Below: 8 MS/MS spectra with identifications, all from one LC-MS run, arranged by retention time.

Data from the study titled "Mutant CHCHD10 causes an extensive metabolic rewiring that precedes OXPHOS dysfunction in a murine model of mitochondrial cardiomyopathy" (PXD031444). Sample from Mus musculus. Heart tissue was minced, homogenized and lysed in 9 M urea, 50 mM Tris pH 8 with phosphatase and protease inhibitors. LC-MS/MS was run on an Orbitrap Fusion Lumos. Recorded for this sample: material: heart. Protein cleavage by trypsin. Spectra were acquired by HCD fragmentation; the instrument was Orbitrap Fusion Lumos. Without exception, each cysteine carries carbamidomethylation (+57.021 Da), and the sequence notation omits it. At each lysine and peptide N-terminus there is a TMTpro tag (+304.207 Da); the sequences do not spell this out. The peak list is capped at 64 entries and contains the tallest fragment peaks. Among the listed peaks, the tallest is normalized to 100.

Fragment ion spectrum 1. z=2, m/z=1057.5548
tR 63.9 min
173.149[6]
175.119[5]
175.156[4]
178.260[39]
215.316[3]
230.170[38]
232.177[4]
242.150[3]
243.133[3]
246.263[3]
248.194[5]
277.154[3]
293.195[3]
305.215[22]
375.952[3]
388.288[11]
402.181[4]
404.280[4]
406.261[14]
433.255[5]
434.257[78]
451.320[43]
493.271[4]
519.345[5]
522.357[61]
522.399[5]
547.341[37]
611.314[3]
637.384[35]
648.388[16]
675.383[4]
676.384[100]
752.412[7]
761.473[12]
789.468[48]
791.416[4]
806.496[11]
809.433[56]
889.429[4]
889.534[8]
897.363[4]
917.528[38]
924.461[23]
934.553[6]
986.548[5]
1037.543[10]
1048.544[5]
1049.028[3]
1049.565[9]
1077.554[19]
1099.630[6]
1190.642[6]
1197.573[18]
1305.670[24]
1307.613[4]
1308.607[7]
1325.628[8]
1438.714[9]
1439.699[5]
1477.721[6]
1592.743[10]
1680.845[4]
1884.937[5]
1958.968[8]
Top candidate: ELELQCLDGDDAK (almost certain)
Bonds covered: 12 of 12
Interpreted peaks:
173.149[6] (?)
175.119[5] (?)
175.156[4] (?)
178.260[39] (?)
215.316[3] (?)
230.170[38] (?)
232.177[4] (?)
242.150[3] (LQ internal)
243.133[3] (LE internal)
246.263[3] (?)
248.194[5] (?)
277.154[3] (?)
293.195[3] (?)
305.215[22] (intact tag)
375.952[3] (?)
388.288[11] (?)
402.181[4] (LQC internal)
404.280[4] (?)
406.261[14] (a1)
433.255[5] (?)
434.257[78] (b1)
451.320[43] (y1)
493.271[4] (?)
519.345[5] (a2)
522.357[61] (y2)
522.399[5] (?)
547.341[37] (b2)
611.314[3] (?)
637.384[35] (y3)
648.388[16] (a3)
675.383[4] (?)
676.384[100] (b3)
752.412[7] (y4)
761.473[12] (a4)
789.468[48] (b4)
791.416[4] (y5-H2O)
806.496[11] (?)
809.433[56] (y5)
889.429[4] (?)
889.534[8] (a5)
897.363[4] (?)
917.528[38] (b5)
924.461[23] (y6)
934.553[6] (?)
986.548[5] (?)
1037.543[10] (y7)
1048.544[5] (p-H2O²⁺)
1049.028[3] (p-NH3²⁺)
1049.565[9] (a6)
1077.554[19] (b6)
1099.630[6] (?)
1190.642[6] (b7)
1197.573[18] (y8)
1305.670[24] (b8)
1307.613[4] (y9-H2O)
1308.607[7] (y9-NH3)
1325.628[8] (y9)
1438.714[9] (y10)
1439.699[5] (?)
1477.721[6] (b10)
1592.743[10] (b11)
1680.845[4] (y12)
1884.937[5] (?)
1958.968[8] (?)

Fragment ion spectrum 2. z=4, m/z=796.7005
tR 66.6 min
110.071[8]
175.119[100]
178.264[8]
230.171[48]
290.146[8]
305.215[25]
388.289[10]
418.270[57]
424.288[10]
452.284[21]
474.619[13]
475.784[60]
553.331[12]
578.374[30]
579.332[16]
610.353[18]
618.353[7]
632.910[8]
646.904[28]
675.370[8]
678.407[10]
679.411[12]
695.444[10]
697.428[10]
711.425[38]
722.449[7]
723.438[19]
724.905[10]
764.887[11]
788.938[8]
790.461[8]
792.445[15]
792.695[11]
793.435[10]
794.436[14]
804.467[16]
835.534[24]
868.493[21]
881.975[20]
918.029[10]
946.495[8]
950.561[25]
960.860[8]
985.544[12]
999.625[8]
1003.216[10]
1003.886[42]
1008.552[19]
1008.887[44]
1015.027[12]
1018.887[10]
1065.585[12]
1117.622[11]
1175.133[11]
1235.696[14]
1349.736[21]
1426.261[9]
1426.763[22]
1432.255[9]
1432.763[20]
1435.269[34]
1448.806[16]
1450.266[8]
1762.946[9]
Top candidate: FTGIKHEWQVNGLDDIKDR (almost certain)
Bonds covered: 17 of 18
Interpreted peaks:
110.071[8] (imm(H))
175.119[100] (y1)
178.264[8] (?)
230.171[48] (?)
290.146[8] (y2)
305.215[25] (intact tag)
388.289[10] (?)
418.270[57] (y4²⁺)
424.288[10] (a1)
452.284[21] (b1)
474.619[13] (b7³⁺)
475.784[60] (y5²⁺)
553.331[12] (b2)
578.374[30] (b5²⁺)
579.332[16] (b9³⁺)
610.353[18] (b3)
618.353[7] (y8²⁺)
632.910[8] (?)
646.904[28] (b6²⁺)
675.370[8] (y9²⁺)
678.407[10] (?)
679.411[12] (?)
695.444[10] (a4)
697.428[10] (?)
711.425[38] (b7²⁺)
722.449[7] (y3)
723.438[19] (b4)
724.905[10] (y10²⁺)
764.887[11] (?)
788.938[8] (y11²⁺)
790.461[8] (?)
792.445[15] (p-NH3⁴⁺)
792.695[11] (p-NH3⁴⁺ 13C)
793.435[10] (?)
794.436[14] (?)
804.467[16] (b8²⁺)
835.534[24] (y4)
868.493[21] (b9²⁺)
881.975[20] (y12²⁺)
918.029[10] (b10²⁺)
946.495[8] (y13²⁺)
950.561[25] (y5)
960.860[8] (?)
985.544[12] (?)
999.625[8] (?)
1003.216[10] (?)
1003.886[42] (b18³⁺)
1008.552[19] (?)
1008.887[44] (?)
1015.027[12] (y14²⁺)
1018.887[10] (?)
1065.585[12] (y6)
1117.622[11] (b14²⁺)
1175.133[11] (b15²⁺)
1235.696[14] (y8)
1349.736[21] (y9)
1426.261[9] (?)
1426.763[22] (?)
1432.255[9] (?)
1432.763[20] (?)
1435.269[34] (?)
1448.806[16] (y10)
1450.266[8] (?)
1762.946[9] (y12)

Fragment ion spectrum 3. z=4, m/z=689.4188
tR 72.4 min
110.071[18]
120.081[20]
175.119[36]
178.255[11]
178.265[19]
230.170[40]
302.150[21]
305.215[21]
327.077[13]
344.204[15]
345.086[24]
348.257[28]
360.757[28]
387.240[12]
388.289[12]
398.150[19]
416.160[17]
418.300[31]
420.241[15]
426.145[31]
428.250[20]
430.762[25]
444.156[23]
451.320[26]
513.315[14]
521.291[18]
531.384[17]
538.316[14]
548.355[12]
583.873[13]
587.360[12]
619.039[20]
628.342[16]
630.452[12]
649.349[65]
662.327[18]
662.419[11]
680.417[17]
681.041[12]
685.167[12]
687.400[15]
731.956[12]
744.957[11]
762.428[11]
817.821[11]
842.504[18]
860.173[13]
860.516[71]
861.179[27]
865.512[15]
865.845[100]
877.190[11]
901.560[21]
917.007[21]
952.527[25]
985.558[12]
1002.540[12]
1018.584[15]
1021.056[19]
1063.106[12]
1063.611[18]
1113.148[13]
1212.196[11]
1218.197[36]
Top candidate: LLVGVDEKLNTEDIKR (highly likely)
Bonds covered: 7 of 15
Interpreted peaks:
110.071[18] (?)
120.081[20] (?)
175.119[36] (y1)
178.255[11] (?)
178.265[19] (?)
230.170[40] (?)
302.150[21] (?)
305.215[21] (intact tag)
327.077[13] (?)
344.204[15] (?)
345.086[24] (?)
348.257[28] (?)
360.757[28] (y3²⁺)
387.240[12] (?)
388.289[12] (?)
398.150[19] (?)
416.160[17] (?)
418.300[31] (b1)
420.241[15] (?)
426.145[31] (?)
428.250[20] (?)
430.762[25] (?)
444.156[23] (?)
451.320[26] (?)
513.315[14] (?)
521.291[18] (?)
531.384[17] (b2)
538.316[14] (?)
548.355[12] (?)
583.873[13] (?)
587.360[12] (?)
619.039[20] (?)
628.342[16] (?)
630.452[12] (b3)
649.349[65] (?)
662.327[18] (?)
662.419[11] (?)
680.417[17] (?)
681.041[12] (?)
685.167[12] (p-NH3⁴⁺)
687.400[15] (?)
731.956[12] (b8²⁺)
744.957[11] (?)
762.428[11] (?)
817.821[11] (?)
842.504[18] (?)
860.173[13] (?)
860.516[71] (?)
861.179[27] (?)
865.512[15] (?)
865.845[100] (?)
877.190[11] (?)
901.560[21] (b6)
917.007[21] (?)
952.527[25] (?)
985.558[12] (?)
1002.540[12] (?)
1018.584[15] (?)
1021.056[19] (?)
1063.106[12] (y13²⁺)
1063.611[18] (y13²⁺ 13C)
1113.148[13] (?)
1212.196[11] (?)
1218.197[36] (?)

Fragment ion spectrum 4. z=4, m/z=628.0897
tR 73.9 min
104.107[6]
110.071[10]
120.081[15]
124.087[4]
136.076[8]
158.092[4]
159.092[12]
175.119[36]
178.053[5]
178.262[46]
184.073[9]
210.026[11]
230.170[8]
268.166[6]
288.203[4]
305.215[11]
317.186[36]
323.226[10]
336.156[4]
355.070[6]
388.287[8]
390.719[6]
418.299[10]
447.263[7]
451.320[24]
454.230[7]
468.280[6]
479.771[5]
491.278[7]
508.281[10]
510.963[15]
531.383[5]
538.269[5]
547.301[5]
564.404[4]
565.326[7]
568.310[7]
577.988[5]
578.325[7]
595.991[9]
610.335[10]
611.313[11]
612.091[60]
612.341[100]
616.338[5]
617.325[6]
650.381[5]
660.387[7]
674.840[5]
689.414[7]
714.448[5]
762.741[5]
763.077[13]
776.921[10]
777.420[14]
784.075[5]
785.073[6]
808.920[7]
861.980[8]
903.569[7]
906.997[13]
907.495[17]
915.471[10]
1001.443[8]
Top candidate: RGDFIPGLRVDGM(ox)DILCVR (highly likely)
Bonds covered: 7 of 18
Interpreted peaks:
104.107[6] (?)
110.071[10] (?)
120.081[15] (imm(F))
124.087[4] (?)
136.076[8] (?)
158.092[4] (y1-NH3)
159.092[12] (?)
175.119[36] (y1)
178.053[5] (?)
178.262[46] (?)
184.073[9] (?)
210.026[11] (?)
230.170[8] (?)
268.166[6] (IPG internal)
288.203[4] (?)
305.215[11] (intact tag)
317.186[36] (b3²⁺)
323.226[10] (?)
336.156[4] (?)
355.070[6] (?)
388.287[8] (?)
390.719[6] (b4²⁺)
418.299[10] (?)
447.263[7] (b5²⁺)
451.320[24] (?)
454.230[7] (?)
468.280[6] (?)
479.771[5] (?)
491.278[7] (?)
508.281[10] (?)
510.963[15] (b11³⁺)
531.383[5] (?)
538.269[5] (?)
547.301[5] (y4)
564.404[4] (?)
565.326[7] (?)
568.310[7] (?)
577.988[5] (?)
578.325[7] (?)
595.991[9] (?)
610.335[10] (?)
611.313[11] (?)
612.091[60] (p-CH4SO⁴⁺)
612.341[100] (p-CH4SO⁴⁺ 13C)
616.338[5] (b3-NH3)
617.325[6] (b14³⁺)
650.381[5] (b9-NH3²⁺)
660.387[7] (y5)
674.840[5] (?)
689.414[7] (?)
714.448[5] (?)
762.741[5] (?)
763.077[13] (?)
776.921[10] (y14-CH4SO²⁺)
777.420[14] (y14-CH4SO²⁺ 13C)
784.075[5] (?)
785.073[6] (?)
808.920[7] (y14²⁺)
861.980[8] (?)
903.569[7] (?)
906.997[13] (?)
907.495[17] (?)
915.471[10] (y8-CH4SO)
1001.443[8] (?)

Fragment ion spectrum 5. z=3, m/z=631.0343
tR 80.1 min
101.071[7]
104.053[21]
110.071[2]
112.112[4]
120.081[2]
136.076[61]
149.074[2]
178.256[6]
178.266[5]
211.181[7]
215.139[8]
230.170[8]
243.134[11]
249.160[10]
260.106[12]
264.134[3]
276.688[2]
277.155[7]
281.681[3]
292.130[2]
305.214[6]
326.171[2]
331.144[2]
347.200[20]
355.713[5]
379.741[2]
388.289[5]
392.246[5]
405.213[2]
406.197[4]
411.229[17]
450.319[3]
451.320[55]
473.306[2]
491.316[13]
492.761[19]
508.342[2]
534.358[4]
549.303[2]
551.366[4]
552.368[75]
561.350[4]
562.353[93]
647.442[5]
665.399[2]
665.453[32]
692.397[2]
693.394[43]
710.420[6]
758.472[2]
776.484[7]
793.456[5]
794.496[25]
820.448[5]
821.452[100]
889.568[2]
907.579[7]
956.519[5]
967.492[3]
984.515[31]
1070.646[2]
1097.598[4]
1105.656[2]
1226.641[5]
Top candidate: SVAMQYLELTK (almost certain)
Bonds covered: 10 of 10
Interpreted peaks:
101.071[7] (imm(Q))
104.053[21] (imm(M))
110.071[2] (?)
112.112[4] (?)
120.081[2] (?)
136.076[61] (imm(Y))
149.074[2] (?)
178.256[6] (?)
178.266[5] (?)
211.181[7] (?)
215.139[8] (LT internal)
230.170[8] (?)
243.134[11] (LE internal)
249.160[10] (YL-CO internal)
260.106[12] (MQ internal)
264.134[3] (QY-CO internal)
276.688[2] (y2²⁺)
277.155[7] (YL internal)
281.681[3] (?)
292.130[2] (QY internal)
305.214[6] (intact tag)
326.171[2] (?)
331.144[2] (AMQ internal)
347.200[20] (?)
355.713[5] (?)
379.741[2] (?)
388.289[5] (?)
392.246[5] (b1)
405.213[2] (QYL internal)
406.197[4] (YLE internal)
411.229[17] (?)
450.319[3] (?)
451.320[55] (y1)
473.306[2] (b2-H2O)
491.316[13] (b2)
492.761[19] (?)
508.342[2] (?)
534.358[4] (a3)
549.303[2] (?)
551.366[4] (?)
552.368[75] (y2)
561.350[4] (?)
562.353[93] (b3)
647.442[5] (y3-H2O)
665.399[2] (a4)
665.453[32] (y3)
692.397[2] (?)
693.394[43] (b4)
710.420[6] (?)
758.472[2] (?)
776.484[7] (y4-H2O)
793.456[5] (a5)
794.496[25] (y4)
820.448[5] (?)
821.452[100] (b5)
889.568[2] (y5-H2O)
907.579[7] (y5)
956.519[5] (a6)
967.492[3] (b6-NH3)
984.515[31] (b6)
1070.646[2] (y6)
1097.598[4] (b7)
1105.656[2] (?)
1226.641[5] (b8)

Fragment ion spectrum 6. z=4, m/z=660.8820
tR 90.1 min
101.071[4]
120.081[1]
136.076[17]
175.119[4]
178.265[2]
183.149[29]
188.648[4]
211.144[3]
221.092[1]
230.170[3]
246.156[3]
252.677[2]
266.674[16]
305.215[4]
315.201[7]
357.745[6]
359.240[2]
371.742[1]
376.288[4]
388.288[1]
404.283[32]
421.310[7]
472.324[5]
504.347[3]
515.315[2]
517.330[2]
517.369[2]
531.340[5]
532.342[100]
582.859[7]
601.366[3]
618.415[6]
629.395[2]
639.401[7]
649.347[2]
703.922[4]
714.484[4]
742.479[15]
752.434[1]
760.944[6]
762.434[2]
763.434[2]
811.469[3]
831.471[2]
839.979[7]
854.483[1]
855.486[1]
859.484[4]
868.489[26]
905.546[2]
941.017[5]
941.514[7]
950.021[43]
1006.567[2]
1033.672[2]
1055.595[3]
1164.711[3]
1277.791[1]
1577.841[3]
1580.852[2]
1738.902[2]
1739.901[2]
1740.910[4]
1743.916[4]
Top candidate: VQPIYGGTNEIMKELIAR (almost certain)
Bonds covered: 17 of 17
Interpreted peaks:
101.071[4] (imm(Q))
120.081[1] (?)
136.076[17] (imm(Y))
175.119[4] (y1)
178.265[2] (?)
183.149[29] (PI-CO internal)
188.648[4] (?)
211.144[3] (PI internal)
221.092[1] (YG internal)
230.170[3] (?)
246.156[3] (y2)
252.677[2] (?)
266.674[16] (?)
305.215[4] (intact tag)
315.201[7] (?)
357.745[6] (?)
359.240[2] (y3)
371.742[1] (?)
376.288[4] (a1)
388.288[1] (?)
404.283[32] (b1)
421.310[7] (?)
472.324[5] (y4)
504.347[3] (a2)
515.315[2] (b2-NH3)
517.330[2] (?)
517.369[2] (?)
531.340[5] (?)
532.342[100] (b2)
582.859[7] (y7²⁺)
601.366[3] (y5)
618.415[6] (?)
629.395[2] (b3)
639.401[7] (y8²⁺)
649.347[2] (?)
703.922[4] (y9²⁺)
714.484[4] (a4)
742.479[15] (b4)
752.434[1] (y10-NH3²⁺)
760.944[6] (y10²⁺)
762.434[2] (?)
763.434[2] (?)
811.469[3] (y11²⁺)
831.471[2] (y12-NH3²⁺)
839.979[7] (y12²⁺)
854.483[1] (?)
855.486[1] (?)
859.484[4] (y13-H2O²⁺)
868.489[26] (y13²⁺)
905.546[2] (b5)
941.017[5] (y14-H2O²⁺)
941.514[7] (y14-NH3²⁺)
950.021[43] (y14²⁺)
1006.567[2] (y15²⁺)
1033.672[2] (y6)
1055.595[3] (?)
1164.711[3] (y7)
1277.791[1] (y8)
1577.841[3] (?)
1580.852[2] (?)
1738.902[2] (?)
1739.901[2] (?)
1740.910[4] (?)
1743.916[4] (?)

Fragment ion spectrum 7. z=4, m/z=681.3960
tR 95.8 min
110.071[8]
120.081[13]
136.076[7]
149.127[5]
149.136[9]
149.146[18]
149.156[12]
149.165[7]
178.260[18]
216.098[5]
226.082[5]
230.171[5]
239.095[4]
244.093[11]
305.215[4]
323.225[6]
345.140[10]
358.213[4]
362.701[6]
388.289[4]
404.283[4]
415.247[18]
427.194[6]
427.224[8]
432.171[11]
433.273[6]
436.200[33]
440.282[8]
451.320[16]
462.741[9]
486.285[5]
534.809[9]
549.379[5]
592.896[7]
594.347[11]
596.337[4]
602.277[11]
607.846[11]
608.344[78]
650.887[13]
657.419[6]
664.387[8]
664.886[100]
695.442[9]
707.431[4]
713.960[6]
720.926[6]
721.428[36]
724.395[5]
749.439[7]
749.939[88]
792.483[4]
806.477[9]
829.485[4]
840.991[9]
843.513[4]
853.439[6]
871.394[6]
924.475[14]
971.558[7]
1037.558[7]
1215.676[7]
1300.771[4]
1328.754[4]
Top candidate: QYQEALMQLESTLKK (highly likely)
Bonds covered: 11 of 14
Interpreted peaks:
110.071[8] (?)
120.081[13] (?)
136.076[7] (imm(Y))
149.127[5] (?)
149.136[9] (?)
149.146[18] (?)
149.156[12] (?)
149.165[7] (?)
178.260[18] (?)
216.098[5] (?)
226.082[5] (?)
230.171[5] (?)
239.095[4] (?)
244.093[11] (?)
305.215[4] (intact tag)
323.225[6] (?)
345.140[10] (?)
358.213[4] (?)
362.701[6] (?)
388.289[4] (?)
404.283[4] (?)
415.247[18] (?)
427.194[6] (?)
427.224[8] (?)
432.171[11] (?)
433.273[6] (b1)
436.200[33] (?)
440.282[8] (?)
451.320[16] (y1)
462.741[9] (?)
486.285[5] (?)
534.809[9] (?)
549.379[5] (y4²⁺)
592.896[7] (y5²⁺)
594.347[11] (?)
596.337[4] (b2)
602.277[11] (?)
607.846[11] (?)
608.344[78] (?)
650.887[13] (?)
657.419[6] (y6²⁺)
664.387[8] (?)
664.886[100] (?)
695.442[9] (?)
707.431[4] (?)
713.960[6] (y7²⁺)
720.926[6] (?)
721.428[36] (?)
724.395[5] (b3)
749.439[7] (?)
749.939[88] (?)
792.483[4] (?)
806.477[9] (?)
829.485[4] (?)
840.991[9] (?)
843.513[4] (y9²⁺)
853.439[6] (b4)
871.394[6] (?)
924.475[14] (b5)
971.558[7] (?)
1037.558[7] (b6)
1215.676[7] (?)
1300.771[4] (?)
1328.754[4] (?)

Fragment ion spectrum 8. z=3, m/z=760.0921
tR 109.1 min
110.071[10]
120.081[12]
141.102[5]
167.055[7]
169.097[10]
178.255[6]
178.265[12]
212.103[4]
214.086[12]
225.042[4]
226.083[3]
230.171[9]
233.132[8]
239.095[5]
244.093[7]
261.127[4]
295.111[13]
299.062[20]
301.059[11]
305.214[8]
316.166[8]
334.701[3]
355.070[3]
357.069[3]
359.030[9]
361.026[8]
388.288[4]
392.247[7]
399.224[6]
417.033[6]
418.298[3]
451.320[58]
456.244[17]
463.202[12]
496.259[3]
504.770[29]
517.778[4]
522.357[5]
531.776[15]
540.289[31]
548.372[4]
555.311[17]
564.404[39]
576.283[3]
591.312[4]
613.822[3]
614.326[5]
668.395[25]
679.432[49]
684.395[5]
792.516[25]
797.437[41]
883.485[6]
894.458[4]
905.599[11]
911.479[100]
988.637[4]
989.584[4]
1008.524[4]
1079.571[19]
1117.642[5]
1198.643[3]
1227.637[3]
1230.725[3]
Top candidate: SYLENPAFM(ox)LLDLK (almost certain)
Bonds covered: 12 of 13
Interpreted peaks:
110.071[10] (?)
120.081[12] (imm(F))
141.102[5] (PA-CO internal)
167.055[7] (?)
169.097[10] (PA internal)
178.255[6] (?)
178.265[12] (?)
212.103[4] (NP internal)
214.086[12] (?)
225.042[4] (?)
226.083[3] (EN-H2O internal)
230.171[9] (?)
233.132[8] (M(ox)L-CO internal)
239.095[5] (?)
244.093[7] (EN internal)
261.127[4] (M(ox)L internal)
295.111[13] (FM(ox) internal)
299.062[20] (?)
301.059[11] (?)
305.214[8] (intact tag)
316.166[8] (PAF internal)
334.701[3] (?)
355.070[3] (?)
357.069[3] (?)
359.030[9] (?)
361.026[8] (?)
388.288[4] (?)
392.247[7] (b1)
399.224[6] (?)
417.033[6] (?)
418.298[3] (?)
451.320[58] (y1)
456.244[17] (?)
463.202[12] (PAFM(ox) internal)
496.259[3] (?)
504.770[29] (?)
517.778[4] (?)
522.357[5] (?)
531.776[15] (?)
540.289[31] (?)
548.372[4] (?)
555.311[17] (b2)
564.404[39] (y2)
576.283[3] (PAFM(ox)L internal)
591.312[4] (?)
613.822[3] (?)
614.326[5] (?)
668.395[25] (b3)
679.432[49] (y3)
684.395[5] (y9²⁺)
792.516[25] (y4)
797.437[41] (b4)
883.485[6] (a5)
894.458[4] (b5-NH3)
905.599[11] (y5)
911.479[100] (b5)
988.637[4] (y6-CH4SO)
989.584[4] (?)
1008.524[4] (b6)
1079.571[19] (b7)
1117.642[5] (?)
1198.643[3] (?)
1227.637[3] (?)
1230.725[3] (?)